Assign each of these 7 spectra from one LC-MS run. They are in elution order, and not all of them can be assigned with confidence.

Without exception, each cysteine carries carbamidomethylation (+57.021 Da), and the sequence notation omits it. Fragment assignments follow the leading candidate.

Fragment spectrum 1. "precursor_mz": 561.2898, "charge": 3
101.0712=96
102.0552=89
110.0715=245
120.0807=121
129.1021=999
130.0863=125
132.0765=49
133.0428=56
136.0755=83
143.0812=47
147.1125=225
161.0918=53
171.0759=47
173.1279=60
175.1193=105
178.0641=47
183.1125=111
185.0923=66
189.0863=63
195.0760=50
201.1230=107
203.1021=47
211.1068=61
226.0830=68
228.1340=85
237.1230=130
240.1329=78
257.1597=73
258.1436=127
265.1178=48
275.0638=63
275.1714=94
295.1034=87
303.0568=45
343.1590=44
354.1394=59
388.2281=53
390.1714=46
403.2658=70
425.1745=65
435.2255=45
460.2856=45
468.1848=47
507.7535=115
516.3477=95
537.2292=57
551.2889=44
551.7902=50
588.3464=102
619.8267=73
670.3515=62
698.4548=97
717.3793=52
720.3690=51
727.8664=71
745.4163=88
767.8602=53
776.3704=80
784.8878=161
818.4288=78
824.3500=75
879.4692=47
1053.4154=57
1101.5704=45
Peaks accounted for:
101.0712  immonium Q
102.0552  immonium E
110.0715  immonium H
129.1021  y1-H2O
130.0863  y1-NH3
147.1125  y1
211.1068  b2-NH3
228.1340  b2
257.1597  y2-H2O
258.1436  y2-NH3
275.1714  y2
343.1590  b3
354.1394  int. DTH
403.2658  y3
468.1848  int. NDTH
516.3477  y4
551.2889  y9²⁺
551.7902  y9²⁺ M+1
619.8267  y10²⁺
670.3515  y11²⁺
727.8664  y12²⁺
745.4163  y6
776.3704  y13-NH3²⁺
784.8878  y13²⁺
824.3500  b7
1101.5704  y9
Call: LNDTHNELNDIKQK
Reliability: 99%
Other candidates: -
Monoisotopic mass: 1680.8431 Da
Matched intensity: 56%
Source protein: Testis-specific gene 10 protein (TSGA10, Q9BZW7)
Protein's organism: Homo sapiens

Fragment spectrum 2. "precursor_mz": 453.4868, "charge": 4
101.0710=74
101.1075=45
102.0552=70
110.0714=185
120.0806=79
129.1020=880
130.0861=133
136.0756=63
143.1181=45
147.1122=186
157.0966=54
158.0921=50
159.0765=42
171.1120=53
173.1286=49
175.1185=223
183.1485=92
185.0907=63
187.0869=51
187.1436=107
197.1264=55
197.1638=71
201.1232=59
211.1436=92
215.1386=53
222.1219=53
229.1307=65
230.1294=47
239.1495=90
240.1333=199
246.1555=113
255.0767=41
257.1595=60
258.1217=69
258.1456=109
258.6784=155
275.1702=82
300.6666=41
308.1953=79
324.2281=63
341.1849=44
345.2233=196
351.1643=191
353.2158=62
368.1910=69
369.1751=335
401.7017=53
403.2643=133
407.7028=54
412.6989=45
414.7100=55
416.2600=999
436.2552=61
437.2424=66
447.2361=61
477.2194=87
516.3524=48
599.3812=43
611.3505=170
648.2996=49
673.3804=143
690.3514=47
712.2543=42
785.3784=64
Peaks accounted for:
101.0710  immonium Q
101.1075  a1
102.0552  immonium E
110.0714  immonium H
129.1020  y1-H2O
130.0861  y1-NH3
147.1122  y1
257.1595  y2-H2O
258.1456  y2-NH3
258.6784  y4²⁺
275.1702  y2
403.2643  y3
412.6989  b7²⁺
447.2361  y11³⁺
477.2194  b8²⁺
516.3524  y4
648.2996  b11²⁺
785.3784  y13²⁺
Call: KLN[Deamidated]DTHNELNDIKQK
Reliability: 55%
Other candidates: KLNDTHN[Deamidated]ELNDIKQK, probability 45%
Localization is not certain.
Source protein: Testis-specific gene 10 protein (TSGA10, Q9BZW7)
Protein's organism: Homo sapiens

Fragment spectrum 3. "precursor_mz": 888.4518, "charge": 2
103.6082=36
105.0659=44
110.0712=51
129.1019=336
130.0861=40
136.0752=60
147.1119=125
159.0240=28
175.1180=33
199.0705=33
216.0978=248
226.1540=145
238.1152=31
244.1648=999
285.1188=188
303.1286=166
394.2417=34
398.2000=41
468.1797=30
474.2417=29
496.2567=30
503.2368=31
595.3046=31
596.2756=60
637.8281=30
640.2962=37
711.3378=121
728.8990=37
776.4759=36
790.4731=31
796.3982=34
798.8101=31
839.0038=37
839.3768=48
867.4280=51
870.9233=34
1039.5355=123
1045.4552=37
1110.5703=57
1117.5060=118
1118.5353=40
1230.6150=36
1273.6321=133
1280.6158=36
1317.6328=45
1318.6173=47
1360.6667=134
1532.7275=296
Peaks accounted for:
110.0712  immonium H
129.1019  y1-H2O
130.0861  y1-NH3
136.0752  immonium Y
147.1119  y1
199.0705  b2-NH3
216.0978  b2
226.1540  y2-H2O
244.1648  y2
285.1188  b3-H2O
303.1286  b3
398.2000  b4-H2O
496.2567  y4
503.2368  b5
640.2962  y6
711.3378  y7
1039.5355  y10
1110.5703  y11
1273.6321  y12
1280.6158  b13
1360.6667  y13
1532.7275  b15
Call: SQSLSYASLKAGSHDPK
Reliability: 99%
Other candidates: -
Monoisotopic mass: 1774.8850 Da
Matched intensity: 77%
Source protein: A-kinase anchor protein 4 (AKAP4, Q5JQC9)
Protein's organism: Homo sapiens

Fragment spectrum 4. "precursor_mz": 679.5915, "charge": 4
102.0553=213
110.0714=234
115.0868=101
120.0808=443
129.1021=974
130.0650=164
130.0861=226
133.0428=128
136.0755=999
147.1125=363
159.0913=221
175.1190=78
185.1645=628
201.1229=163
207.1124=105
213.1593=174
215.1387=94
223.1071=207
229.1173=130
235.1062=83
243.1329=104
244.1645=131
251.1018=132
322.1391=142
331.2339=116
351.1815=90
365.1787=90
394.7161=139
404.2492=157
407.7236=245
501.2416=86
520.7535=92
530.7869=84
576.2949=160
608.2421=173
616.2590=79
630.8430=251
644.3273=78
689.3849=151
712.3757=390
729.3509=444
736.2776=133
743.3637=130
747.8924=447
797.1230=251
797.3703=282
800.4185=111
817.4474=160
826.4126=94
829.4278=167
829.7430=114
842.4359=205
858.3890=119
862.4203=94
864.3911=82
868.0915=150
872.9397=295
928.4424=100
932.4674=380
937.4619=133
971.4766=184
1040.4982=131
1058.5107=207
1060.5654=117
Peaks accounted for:
102.0553  immonium E
129.1021  y1-H2O
130.0861  y1-NH3
136.0755  immonium Y
147.1125  y1
201.1229  a2
207.1124  int. YA-CO
215.1387  int. EL-CO
223.1071  int. SY-CO
229.1173  b2
235.1062  int. YA
243.1329  int. EL
251.1018  int. SY
322.1391  int. SYA
365.1787  b6²⁺
404.2492  y3
501.2416  int. TRNE
520.7535  b9-H2O²⁺
530.7869  y9²⁺
576.2949  y5
630.8430  y11²⁺
689.3849  y6
712.3757  y12²⁺
729.3509  b6
747.8924  y13²⁺
800.4185  y7-NH3
817.4474  y7
829.4278  y14²⁺
829.7430  y21³⁺
842.4359  b7
868.0915  y22³⁺
872.9397  y15²⁺
932.4674  y8
937.4619  y16²⁺
971.4766  b8
1040.4982  b9-H2O
1058.5107  b9
1060.5654  y9
Call: IDTRNELESYAYSLKN[Deamidated]QIGDKEK
Reliability: 85%
Other candidates: IDTRNELESYAYSLKNQ[Deamidated]IGDKEK, probability 15%
Localization is not certain.
Monoisotopic mass: 2714.3399 Da
Matched intensity: 66%
Source protein: Endoplasmic reticulum chaperone BiP (HSPA5, P11021)
Protein's organism: Homo sapiens

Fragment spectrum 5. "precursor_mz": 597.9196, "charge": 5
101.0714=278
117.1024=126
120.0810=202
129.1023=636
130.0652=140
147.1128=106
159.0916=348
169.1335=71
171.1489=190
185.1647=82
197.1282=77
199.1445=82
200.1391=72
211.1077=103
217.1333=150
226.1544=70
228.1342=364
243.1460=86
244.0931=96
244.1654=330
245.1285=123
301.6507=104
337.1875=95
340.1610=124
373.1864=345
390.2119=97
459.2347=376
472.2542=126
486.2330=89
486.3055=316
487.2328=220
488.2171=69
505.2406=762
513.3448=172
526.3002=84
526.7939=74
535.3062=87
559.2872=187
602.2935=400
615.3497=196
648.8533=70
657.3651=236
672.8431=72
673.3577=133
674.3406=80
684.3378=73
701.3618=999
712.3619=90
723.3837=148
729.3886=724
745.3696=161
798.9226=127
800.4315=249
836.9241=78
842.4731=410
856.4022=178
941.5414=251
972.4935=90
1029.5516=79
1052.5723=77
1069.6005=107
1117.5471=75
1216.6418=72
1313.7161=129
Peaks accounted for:
101.0714  immonium Q
120.0810  immonium F
129.1023  y1-H2O
147.1128  y1
159.0916  immonium W
169.1335  int. PV-CO
171.1489  int. VV-CO
197.1282  int. PV
199.1445  int. VV
200.1391  int. VQ-CO
217.1333  int. PF-CO
226.1544  y2-H2O
228.1342  int. VQ
243.1460  int. GGK
244.0931  int. NE
244.1654  y2
245.1285  int. PF
301.6507  b5²⁺
373.1864  b3-NH3
390.2119  b3
472.2542  int. PFQV
486.3055  y5
487.2328  b4-H2O
488.2171  b4-NH3
505.2406  b4
526.3002  y10-H2O²⁺
526.7939  y10-NH3²⁺
535.3062  y10²⁺
602.2935  b5
615.3497  y6
648.8533  y12-NH3²⁺
657.3651  y12²⁺
684.3378  b6-NH3
701.3618  b6
712.3619  y7-NH3
729.3886  y7
800.4315  b7
836.9241  b14²⁺
842.4731  y8
941.5414  y9
1029.5516  y18²⁺
1052.5723  y10-NH3
1069.6005  y10
1313.7161  y12
Call: KFNDPVVQADMKLWPFQVINEGGKPK
Reliability: 99%
Other candidates: -
Monoisotopic mass: 2984.5582 Da
Matched intensity: 79%
Source protein: Heat shock 70 kDa protein 1-like (HSPA1L, P34931)
Protein's organism: Homo sapiens

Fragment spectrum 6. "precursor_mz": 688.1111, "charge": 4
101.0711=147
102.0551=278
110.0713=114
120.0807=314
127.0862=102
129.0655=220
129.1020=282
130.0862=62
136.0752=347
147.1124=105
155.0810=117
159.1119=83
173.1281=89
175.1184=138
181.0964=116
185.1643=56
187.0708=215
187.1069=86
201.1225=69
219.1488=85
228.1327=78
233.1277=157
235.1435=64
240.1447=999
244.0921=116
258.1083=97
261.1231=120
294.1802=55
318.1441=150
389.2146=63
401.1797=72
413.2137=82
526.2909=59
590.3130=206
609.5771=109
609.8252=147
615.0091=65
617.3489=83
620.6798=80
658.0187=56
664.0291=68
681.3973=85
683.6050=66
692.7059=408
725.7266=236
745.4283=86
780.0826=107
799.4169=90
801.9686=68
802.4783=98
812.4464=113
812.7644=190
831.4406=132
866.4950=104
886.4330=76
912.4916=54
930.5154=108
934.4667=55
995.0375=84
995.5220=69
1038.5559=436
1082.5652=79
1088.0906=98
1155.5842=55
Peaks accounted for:
101.0711  a2
102.0551  immonium E
120.0807  immonium F
127.0862  int. GP-CO
129.0655  b2
136.0752  immonium Y
155.0810  int. GP
159.1119  int. VS-CO
175.1184  y1
187.0708  int. GE
187.1069  int. VS
233.1277  int. PY-CO
244.0921  int. GEG
258.1083  b3
261.1231  int. PY
318.1441  int. GPY
617.3489  y10²⁺
620.6798  y15³⁺
681.3973  y11²⁺
683.6050  precursor-H2O⁴⁺
692.7059  y17³⁺
725.7266  y18³⁺
745.4283  y12²⁺
780.0826  y19³⁺
801.9686  y13²⁺
831.4406  y21³⁺
866.4950  y14²⁺
930.5154  y15²⁺
995.0375  y16²⁺
1038.5559  y17²⁺
1088.0906  y18²⁺
Call: AGEGPYVSEQELQKLFTGIEELRR
Reliability: 99%
Other candidates: -
Monoisotopic mass: 2748.4083 Da
Matched intensity: 55%
Source protein: Testis-specific serine kinase substrate (TSKS, Q9UJT2)
Protein's organism: Homo sapiens

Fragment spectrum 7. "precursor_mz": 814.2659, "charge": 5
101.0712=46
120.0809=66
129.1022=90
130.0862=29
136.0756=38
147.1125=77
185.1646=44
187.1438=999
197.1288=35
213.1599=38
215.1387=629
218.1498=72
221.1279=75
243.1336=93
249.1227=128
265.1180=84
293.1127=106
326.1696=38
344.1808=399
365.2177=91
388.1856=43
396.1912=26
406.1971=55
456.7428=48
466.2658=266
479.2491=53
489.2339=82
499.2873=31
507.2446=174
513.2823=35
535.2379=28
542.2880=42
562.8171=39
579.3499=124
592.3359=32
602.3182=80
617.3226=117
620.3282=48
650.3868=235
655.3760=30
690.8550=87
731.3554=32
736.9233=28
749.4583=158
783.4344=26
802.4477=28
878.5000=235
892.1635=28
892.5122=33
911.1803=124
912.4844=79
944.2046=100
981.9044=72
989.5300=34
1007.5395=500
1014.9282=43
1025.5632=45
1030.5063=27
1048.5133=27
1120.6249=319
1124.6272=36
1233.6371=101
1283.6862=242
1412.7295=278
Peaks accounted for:
101.0712  immonium Q
120.0809  immonium F
129.1022  y1-H2O
130.0862  y1-NH3
147.1125  y1
456.7428  b8²⁺
513.2823  b9²⁺
542.2880  b5
562.8171  b10²⁺
655.3760  b6
749.4583  b21³⁺
783.4344  b7
802.4477  y7
892.1635  y23³⁺
911.1803  y24³⁺
912.4844  b8
944.2046  y25³⁺
981.9044  y26³⁺
1007.5395  b9-H2O
1014.9282  y27³⁺
1025.5632  b9
1124.6272  b10
Call: LDKGQIQEIVLVGGSTRIPKIQKLLQDFFNGKELNK
Reliability: 90%
Other candidates: -
Monoisotopic mass: 4066.2943 Da
Matched intensity: 23%
Source protein: Heat shock-related 70 kDa protein 2 (HSPA2, P54652)
Protein's organism: Homo sapiens

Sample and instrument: The biological source of the sample is Homo sapiens. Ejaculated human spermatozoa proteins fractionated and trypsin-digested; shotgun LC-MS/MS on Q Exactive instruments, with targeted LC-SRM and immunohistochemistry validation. Sample details: material: ejaculated spermatozoa. The proteins underwent trypsin digestion. Frag. method: HCD.